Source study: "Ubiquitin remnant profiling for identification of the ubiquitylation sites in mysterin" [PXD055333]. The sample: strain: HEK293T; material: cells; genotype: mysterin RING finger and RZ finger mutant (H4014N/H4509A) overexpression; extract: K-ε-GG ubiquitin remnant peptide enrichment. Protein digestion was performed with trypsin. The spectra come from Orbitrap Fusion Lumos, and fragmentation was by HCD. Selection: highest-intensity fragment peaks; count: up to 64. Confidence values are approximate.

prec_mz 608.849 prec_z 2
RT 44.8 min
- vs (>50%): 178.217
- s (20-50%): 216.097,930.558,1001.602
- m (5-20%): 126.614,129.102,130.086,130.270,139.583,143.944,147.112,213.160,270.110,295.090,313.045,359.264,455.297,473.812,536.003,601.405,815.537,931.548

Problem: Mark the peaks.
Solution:
1001.602: y8
216.097: b2
930.558: y7
815.537: y6
455.297: int K[GG]LV
147.112: y1
129.102: y1-H2O
359.264: y3
601.405: y4
270.110: b3-NH3
213.160: int LV
130.086: y1-NH3

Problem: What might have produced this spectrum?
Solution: TNADTIK[GG]LVK (prob. 99%)

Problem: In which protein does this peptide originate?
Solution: E3 ubiquitin-protein ligase RNF213 (RNF213, Q63HN8), residues 2441 to 2450.

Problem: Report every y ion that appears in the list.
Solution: y1, y3, y4, y6, y7 and y8.

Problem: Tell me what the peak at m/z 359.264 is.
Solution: m/z 359.264: y3, the last 3 residues (LVK), charge 1+.